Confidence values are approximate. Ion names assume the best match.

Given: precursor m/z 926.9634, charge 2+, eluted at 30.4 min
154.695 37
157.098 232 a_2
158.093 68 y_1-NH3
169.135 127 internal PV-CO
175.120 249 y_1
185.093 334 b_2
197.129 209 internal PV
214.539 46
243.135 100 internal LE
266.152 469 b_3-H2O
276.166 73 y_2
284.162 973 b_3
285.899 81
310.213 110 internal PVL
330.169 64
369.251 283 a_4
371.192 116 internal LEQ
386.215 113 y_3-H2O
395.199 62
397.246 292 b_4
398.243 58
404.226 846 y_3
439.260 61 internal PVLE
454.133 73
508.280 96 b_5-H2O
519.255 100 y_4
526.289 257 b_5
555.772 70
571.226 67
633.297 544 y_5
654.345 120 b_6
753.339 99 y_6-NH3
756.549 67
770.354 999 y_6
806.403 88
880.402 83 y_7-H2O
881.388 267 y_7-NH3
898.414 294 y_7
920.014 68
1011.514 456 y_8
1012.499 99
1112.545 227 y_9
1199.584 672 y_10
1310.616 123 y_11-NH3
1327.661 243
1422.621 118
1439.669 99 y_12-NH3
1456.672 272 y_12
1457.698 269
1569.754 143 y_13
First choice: SPVLEQSTLQHNN(+0.98)QTR (98%)
Modifications: deamidation on N13
Monoisotopic mass: 1851.9075 Da
Mass error: +2.6 ppm
Intensity explained: 86%
Bonds covered: 14 of 15
Observed mass: 1851.912 Da
Stretches of unproven order: S1-P2

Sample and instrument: Source organism: Homo sapiens. Peptide fragmentation: HCD.